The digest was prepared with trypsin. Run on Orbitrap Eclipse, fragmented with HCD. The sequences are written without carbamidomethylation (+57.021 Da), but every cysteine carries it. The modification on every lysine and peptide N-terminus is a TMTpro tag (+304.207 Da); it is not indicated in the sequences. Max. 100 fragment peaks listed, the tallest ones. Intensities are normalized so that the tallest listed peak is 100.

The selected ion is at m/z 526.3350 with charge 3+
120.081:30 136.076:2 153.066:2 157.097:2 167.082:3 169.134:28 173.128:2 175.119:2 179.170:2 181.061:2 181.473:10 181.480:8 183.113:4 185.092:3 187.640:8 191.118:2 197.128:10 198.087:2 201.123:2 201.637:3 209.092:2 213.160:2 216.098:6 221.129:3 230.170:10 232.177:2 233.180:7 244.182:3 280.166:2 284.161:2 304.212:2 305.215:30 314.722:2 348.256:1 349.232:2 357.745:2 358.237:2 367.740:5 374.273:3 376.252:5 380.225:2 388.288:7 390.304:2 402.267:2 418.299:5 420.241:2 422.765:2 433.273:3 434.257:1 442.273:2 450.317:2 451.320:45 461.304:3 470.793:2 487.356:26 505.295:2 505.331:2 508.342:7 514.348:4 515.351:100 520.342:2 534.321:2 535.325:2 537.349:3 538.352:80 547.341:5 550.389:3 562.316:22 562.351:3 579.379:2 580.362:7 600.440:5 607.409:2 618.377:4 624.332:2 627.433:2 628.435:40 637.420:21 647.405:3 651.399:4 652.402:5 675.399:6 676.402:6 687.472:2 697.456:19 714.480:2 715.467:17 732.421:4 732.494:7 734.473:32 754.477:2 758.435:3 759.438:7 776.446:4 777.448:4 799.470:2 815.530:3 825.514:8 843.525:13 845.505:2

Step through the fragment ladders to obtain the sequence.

A precursor at m/z 526.3350 with charge 3+ means a neutral mass of 1575.983 Da.

Here is the y series, read from the C-terminus and starting from water plus a proton (19.018):
y1 451.320: +432.302 = K(+304.21)
y2 538.352: +87.032 = S
y3 637.420: +99.068 = V
y4 734.473: +97.053 = P
Whole peptide (MH+) minus the last y ion: 842.52 = residues not identified by this step

Reading the b ions from the N-terminus, with a proton (1.007) as the start:
b1 402.267: +401.260 = P with the terminal +304.21
b2 515.351: +113.084 = L/I
b3 628.435: +113.084 = L/I
b4 715.467: +87.032 = S
b5 843.525: +128.058 = Q

This spectrum was matched to PILSQPVSK, which has a computed mass of 1575.985 Da. Telling L from I takes more than these masses.

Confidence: 99%
Fragment ions: b2+ (515.351), y2+ (538.352), y1+ (451.320), b3+ (628.435), y4+ (734.473), whole tag (305.215), int PV-CO (169.134), a2+ (487.356), y3+ (637.420), b4-H2O+ (697.456), b4+ (715.467), b5+ (843.525), int PV (197.128), b5-H2O+ (825.514), int SQ (216.098), a3+ (600.440), y4++ (367.740), int LS-H2O (183.113), a5+ (815.530), a1+ (374.273), a4+ (687.472), y5-NH3+ (845.505), int LS (201.123), int SQ-H2O (198.087), int LS-CO (173.128), int PVS (284.161), y2-H2O+ (520.342), b1+ (402.267), y5-H2O++ (422.765)